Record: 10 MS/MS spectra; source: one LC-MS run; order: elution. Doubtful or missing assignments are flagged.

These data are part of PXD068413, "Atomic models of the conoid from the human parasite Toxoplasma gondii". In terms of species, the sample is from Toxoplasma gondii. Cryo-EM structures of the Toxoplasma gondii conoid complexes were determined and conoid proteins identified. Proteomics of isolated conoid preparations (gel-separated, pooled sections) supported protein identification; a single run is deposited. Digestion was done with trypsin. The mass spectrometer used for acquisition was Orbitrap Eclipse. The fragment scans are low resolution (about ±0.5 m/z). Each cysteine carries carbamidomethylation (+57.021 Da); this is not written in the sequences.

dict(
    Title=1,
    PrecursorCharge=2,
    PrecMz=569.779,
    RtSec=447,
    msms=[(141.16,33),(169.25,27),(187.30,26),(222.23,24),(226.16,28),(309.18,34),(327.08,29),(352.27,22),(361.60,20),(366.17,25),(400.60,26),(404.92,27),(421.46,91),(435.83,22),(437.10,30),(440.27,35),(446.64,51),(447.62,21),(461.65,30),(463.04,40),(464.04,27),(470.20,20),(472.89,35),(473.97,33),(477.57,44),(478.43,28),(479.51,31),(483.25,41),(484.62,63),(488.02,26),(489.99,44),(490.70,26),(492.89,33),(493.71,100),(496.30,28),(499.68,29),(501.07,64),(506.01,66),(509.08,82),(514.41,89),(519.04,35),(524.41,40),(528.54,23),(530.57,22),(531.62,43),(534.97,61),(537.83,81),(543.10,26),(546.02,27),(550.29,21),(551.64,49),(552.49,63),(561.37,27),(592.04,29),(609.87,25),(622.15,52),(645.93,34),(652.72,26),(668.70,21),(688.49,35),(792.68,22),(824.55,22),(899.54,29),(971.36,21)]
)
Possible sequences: none found

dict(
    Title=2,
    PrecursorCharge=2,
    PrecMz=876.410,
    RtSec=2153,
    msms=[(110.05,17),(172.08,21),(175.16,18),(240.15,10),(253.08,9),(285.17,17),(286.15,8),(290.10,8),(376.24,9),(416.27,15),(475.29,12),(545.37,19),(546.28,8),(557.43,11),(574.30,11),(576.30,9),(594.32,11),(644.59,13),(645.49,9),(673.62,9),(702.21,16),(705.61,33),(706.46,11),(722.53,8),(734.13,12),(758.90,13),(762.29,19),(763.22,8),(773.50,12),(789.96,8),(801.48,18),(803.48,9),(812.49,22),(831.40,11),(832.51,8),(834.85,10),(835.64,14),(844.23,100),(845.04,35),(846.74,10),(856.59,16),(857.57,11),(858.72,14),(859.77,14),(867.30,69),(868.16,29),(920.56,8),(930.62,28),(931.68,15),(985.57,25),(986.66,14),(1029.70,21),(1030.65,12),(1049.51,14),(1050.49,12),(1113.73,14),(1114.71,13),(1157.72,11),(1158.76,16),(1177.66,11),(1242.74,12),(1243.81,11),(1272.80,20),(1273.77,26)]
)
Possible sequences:
  GNLCEKEM(ox)EVEQLR at M+1 (very high)
Theoretical neutral mass: 1749.8026 Da | Organism: Toxoplasma gondii
Assigned peaks:
172.08: b(2)
175.16: y(1)
285.17: b(3)
416.27: y(3)
545.37: y(4)
574.30: b(5)
702.21: b(6)
734.13: y(11)^2
773.50: y(6)
831.40: b(7)
867.30: p-18^2
920.56: y(7)
1049.51: y(8)
1177.66: y(9)

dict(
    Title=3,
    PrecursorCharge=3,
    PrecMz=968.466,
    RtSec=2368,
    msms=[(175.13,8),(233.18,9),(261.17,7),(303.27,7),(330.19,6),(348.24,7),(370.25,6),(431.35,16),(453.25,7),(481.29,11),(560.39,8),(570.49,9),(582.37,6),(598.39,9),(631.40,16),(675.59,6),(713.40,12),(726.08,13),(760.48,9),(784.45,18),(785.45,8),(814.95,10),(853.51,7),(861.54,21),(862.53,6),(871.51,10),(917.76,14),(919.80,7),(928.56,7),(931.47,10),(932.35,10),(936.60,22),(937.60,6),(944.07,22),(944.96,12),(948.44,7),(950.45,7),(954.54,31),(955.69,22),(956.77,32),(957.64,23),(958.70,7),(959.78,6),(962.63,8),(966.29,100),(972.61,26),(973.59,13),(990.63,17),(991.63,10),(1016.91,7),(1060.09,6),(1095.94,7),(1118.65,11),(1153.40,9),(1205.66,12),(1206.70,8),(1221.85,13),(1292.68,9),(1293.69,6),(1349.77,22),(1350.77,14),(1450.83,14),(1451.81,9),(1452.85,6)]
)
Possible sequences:
  FLSLHDASTPPTGQTGSSQETEAEKQR at M+1 (high)
Theoretical neutral mass: 2901.3741 Da | Organism: Toxoplasma gondii
Assigned peaks:
175.13: y(1)
233.18: a(2)
261.17: b(2)
303.27: y(2)
330.19: b(3)-18
348.24: b(3)
431.35: y(3)
560.39: y(4)
598.39: b(5)
631.40: y(5)
675.59: y(12)^2
713.40: b(6)
726.08: y(13)^2
760.48: y(6)
784.45: b(7)
785.45: b(7) isotope
814.95: y(23)^3
853.51: b(8)-18
861.54: y(7)
862.53: y(7) isotope
871.51: b(8)
917.76: y(17)^2
954.54: b(9)-18
955.69: b(9)-18 isotope
956.77: b(19)^2
966.29: y(18)^2
972.61: b(9)
990.63: y(8)
991.63: y(8) isotope
1016.91: y(19)^2
1060.09: y(20)^2
1095.94: y(21)^2
1118.65: y(9)
1153.40: y(22)^2
1205.66: y(10)
1206.70: y(10) isotope
1221.85: y(23)^2
1292.68: y(11)
1293.69: y(11) isotope
1349.77: y(12)
1350.77: y(12) isotope
1450.83: y(13)
1451.81: y(13) isotope
1452.85: b(14)

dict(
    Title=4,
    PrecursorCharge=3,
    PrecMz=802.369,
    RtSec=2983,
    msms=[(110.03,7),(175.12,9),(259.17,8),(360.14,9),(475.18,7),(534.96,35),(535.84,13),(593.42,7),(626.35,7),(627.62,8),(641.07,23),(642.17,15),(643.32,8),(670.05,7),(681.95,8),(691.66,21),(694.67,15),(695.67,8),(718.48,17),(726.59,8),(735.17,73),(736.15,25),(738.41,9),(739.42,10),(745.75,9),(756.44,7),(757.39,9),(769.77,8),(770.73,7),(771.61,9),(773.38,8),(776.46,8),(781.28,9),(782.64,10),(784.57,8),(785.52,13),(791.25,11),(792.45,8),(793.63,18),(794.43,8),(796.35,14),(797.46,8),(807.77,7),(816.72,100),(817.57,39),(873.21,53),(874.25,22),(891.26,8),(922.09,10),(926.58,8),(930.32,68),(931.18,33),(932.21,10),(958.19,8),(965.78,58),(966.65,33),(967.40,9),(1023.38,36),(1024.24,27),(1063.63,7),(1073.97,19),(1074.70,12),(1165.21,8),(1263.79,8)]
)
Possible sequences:
  SGNTDANLYSTPDMTTRYPGSR at M+1 (moderate)
  SGNTDAN(deam)LYSTPDMTTRYPGSR (very low)
The 1 Da shift has two readings: isotope or deamidation.
Organism: Toxoplasma gondii
Assigned peaks for the first candidate:
175.12: y(1)
259.17: b(3)
360.14: b(4)
475.18: b(5)
534.96: y(9)^2
641.07: y(11)^2
691.66: y(12)^2
735.17: y(13)^2 or y(6)
756.44: b(8)-17
773.38: b(8)
796.35: p-18^3
816.72: y(14)^2
873.21: y(15)^2
930.32: y(16)^2
965.78: y(17)^2
1023.38: b(10) or y(18)^2
1073.97: y(19)^2

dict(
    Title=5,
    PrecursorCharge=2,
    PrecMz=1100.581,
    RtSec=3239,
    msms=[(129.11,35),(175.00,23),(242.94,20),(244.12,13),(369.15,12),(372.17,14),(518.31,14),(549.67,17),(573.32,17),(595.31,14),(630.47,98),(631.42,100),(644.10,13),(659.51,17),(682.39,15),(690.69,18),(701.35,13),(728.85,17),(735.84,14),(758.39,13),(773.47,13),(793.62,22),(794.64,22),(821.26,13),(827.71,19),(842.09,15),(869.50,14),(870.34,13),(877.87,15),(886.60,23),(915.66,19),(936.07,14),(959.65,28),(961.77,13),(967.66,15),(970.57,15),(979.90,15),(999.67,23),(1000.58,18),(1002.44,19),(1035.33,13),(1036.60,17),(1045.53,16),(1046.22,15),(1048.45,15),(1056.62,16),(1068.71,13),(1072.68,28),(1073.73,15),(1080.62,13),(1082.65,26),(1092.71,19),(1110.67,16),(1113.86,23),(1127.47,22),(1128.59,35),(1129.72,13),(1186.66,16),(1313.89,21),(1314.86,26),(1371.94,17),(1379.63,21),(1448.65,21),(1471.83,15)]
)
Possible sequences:
  AEKGEEEIKILEEQQNALK at M+1 (very high)
Theoretical neutral mass: 2198.1430 Da | Organism: Toxoplasma gondii
Assigned peaks:
129.11: y(1)-18
573.32: y(5)
773.47: b(7)
869.50: b(8)-17
886.60: b(8)
936.07: y(16)^2
959.65: y(8)
970.57: b(17)^2
1072.68: y(9)
1073.73: y(9) isotope
1110.67: b(10)-17
1313.89: y(11)

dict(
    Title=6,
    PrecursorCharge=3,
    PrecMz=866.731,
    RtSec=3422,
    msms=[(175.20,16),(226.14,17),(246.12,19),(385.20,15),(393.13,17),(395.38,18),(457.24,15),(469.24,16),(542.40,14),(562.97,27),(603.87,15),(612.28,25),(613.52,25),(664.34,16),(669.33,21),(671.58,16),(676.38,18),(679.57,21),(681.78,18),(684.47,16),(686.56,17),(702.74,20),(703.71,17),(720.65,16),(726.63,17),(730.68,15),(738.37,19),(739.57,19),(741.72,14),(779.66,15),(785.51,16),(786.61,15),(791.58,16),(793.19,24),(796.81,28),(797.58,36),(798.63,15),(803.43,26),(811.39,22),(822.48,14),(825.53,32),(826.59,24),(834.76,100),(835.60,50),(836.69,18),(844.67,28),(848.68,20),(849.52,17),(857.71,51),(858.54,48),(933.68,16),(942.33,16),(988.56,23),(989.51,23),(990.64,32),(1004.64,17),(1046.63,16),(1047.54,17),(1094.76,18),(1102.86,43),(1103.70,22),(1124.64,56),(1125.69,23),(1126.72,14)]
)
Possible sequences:
  NMM(ox)PEISNAPQQDPDDLALSTHR at M+2 (high)
Theoretical neutral mass: 2595.1694 Da | Organism: Toxoplasma gondii
Assigned peaks:
175.20: y(1)
246.12: b(2)
393.13: b(3)
395.38: y(3)-18
562.97: y(10)^2
613.52: y(5)
679.57: b(12)^2
684.47: y(6) or y(12)^2
785.51: b(14)^2
797.58: y(7)
798.63: y(7) isotope
1004.64: b(9)
1102.86: y(20)^2
1124.64: y(10)
1125.69: y(10) isotope

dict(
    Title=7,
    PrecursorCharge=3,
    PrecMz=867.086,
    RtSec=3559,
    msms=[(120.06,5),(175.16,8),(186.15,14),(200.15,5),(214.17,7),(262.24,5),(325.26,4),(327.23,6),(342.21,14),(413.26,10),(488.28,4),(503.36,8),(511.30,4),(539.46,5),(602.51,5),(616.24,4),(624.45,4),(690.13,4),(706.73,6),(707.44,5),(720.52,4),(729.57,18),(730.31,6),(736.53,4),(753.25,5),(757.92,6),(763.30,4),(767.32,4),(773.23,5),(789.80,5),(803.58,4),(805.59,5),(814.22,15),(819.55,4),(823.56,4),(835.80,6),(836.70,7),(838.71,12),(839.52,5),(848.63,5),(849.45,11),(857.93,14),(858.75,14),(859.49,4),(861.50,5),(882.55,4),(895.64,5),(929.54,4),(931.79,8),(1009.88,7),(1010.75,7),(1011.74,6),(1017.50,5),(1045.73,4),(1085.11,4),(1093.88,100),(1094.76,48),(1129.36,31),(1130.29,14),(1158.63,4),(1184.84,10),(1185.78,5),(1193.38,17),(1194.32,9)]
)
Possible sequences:
  NVQAPAGVADASQEAGDVVEERTER at M+1 (high)
Theoretical neutral mass: 2597.2318 Da | Organism: Toxoplasma gondii
Assigned peaks:
175.16: y(1)
186.15: a(2)
214.17: b(2)
325.26: b(3)-17
342.21: b(3)
413.26: b(4)
729.57: y(21)^3
819.55: y(6)
838.71: y(15)^2
931.79: y(17)^2
1017.50: y(8)
1093.88: y(21)^2
1129.36: y(22)^2
1193.38: y(23)^2

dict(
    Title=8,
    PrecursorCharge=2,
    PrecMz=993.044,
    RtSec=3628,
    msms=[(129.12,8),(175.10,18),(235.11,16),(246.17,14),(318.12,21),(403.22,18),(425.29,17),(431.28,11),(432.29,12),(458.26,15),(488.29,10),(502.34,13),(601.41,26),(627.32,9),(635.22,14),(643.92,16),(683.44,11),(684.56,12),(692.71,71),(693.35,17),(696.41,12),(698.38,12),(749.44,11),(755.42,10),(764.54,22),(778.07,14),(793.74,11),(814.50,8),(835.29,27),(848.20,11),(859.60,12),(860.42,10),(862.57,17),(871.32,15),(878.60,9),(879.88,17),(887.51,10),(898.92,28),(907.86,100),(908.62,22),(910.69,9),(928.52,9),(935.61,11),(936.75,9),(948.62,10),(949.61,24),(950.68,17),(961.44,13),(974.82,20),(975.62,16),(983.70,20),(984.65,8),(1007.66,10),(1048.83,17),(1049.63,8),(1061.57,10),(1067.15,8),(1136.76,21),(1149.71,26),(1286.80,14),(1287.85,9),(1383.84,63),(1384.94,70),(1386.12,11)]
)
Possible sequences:
  AVPYGLPHTVNAPLEHLR at M+1 (very high)
Theoretical neutral mass: 1983.0690 Da | Organism: Toxoplasma gondii
Assigned peaks:
175.10: y(1)
403.22: a(4)
425.29: y(3)
431.28: b(4)
488.29: b(5)
601.41: b(6)
643.92: y(11)^2
692.71: y(12)^2
698.38: b(7)
764.54: y(6)
907.86: y(16)^2
949.61: y(8)
950.68: y(8) isotope
983.70: p-18^2
1007.66: a(10)
1149.71: y(10) or b(11)
1286.80: y(11)
1287.85: y(11) isotope
1383.84: y(12)

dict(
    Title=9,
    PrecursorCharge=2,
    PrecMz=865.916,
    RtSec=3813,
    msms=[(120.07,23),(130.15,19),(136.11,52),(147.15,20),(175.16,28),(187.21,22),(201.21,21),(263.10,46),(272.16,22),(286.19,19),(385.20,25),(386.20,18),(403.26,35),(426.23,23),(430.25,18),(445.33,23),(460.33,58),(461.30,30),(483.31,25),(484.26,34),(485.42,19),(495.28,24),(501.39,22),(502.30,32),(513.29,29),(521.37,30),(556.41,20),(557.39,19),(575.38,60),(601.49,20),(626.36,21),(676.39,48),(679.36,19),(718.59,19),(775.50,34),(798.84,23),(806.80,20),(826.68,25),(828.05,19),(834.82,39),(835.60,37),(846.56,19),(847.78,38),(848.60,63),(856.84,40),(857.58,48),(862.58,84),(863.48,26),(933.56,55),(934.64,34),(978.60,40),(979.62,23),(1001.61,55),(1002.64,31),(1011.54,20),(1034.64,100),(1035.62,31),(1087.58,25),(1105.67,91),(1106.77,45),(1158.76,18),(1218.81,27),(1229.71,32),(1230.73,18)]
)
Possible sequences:
  FDYSLATASVTN(deam)GNAAK (high)
Theoretical neutral mass: 1729.8159 Da | Organism: Toxoplasma gondii
Assigned peaks:
130.15: y(1)-17
136.11: immonium Y
147.15: y(1)
201.21: y(2)-17
263.10: b(2)
272.16: y(3)-17
403.26: y(4)
426.23: b(3)
460.33: y(5)
495.28: b(4)-18
513.29: b(4)
575.38: y(6)
626.36: b(5)
676.39: y(7)
679.36: b(6)-18
775.50: y(8)
856.84: p-18^2
862.58: y(9)
863.48: y(9) isotope
933.56: y(10)
934.64: y(10) isotope
1034.64: y(11)
1035.62: y(11) isotope
1087.58: y(12)-18
1105.67: y(12)
1106.77: y(12) isotope
1218.81: y(13)

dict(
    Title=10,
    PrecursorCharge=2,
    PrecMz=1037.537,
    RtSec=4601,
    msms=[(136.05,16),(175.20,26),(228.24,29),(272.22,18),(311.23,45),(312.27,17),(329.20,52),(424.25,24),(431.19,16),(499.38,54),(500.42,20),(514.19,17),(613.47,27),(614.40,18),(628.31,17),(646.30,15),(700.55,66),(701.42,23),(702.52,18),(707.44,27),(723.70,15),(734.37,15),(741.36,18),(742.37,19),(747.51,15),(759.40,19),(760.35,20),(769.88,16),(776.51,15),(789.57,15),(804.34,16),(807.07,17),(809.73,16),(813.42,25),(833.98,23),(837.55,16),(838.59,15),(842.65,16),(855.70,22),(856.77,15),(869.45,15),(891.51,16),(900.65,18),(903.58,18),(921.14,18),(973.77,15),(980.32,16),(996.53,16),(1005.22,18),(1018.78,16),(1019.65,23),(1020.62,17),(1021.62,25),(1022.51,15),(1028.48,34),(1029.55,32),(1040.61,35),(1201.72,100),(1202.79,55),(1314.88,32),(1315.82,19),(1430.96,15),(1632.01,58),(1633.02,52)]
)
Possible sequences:
  LNTISDDLYPQISNPNLR at M+1 (very high)
Theoretical neutral mass: 2072.0538 Da | Organism: Toxoplasma gondii
Assigned peaks:
136.05: immonium Y
175.20: y(1)
228.24: b(2)
311.23: b(3)-18
329.20: b(3)
424.25: b(4)-18
499.38: y(4)
500.42: y(4) isotope
613.47: y(5)
700.55: y(6)
701.42: y(6) isotope
741.36: b(7)-18
742.37: b(7)-17
759.40: b(7)
813.42: y(7)
1021.62: y(9)-17
1022.51: y(9)-17 isotope
1028.48: p-18^2
1201.72: y(10)
1202.79: y(10) isotope
1314.88: y(11)
1315.82: y(11) isotope
1632.01: y(14)
1633.02: y(14) isotope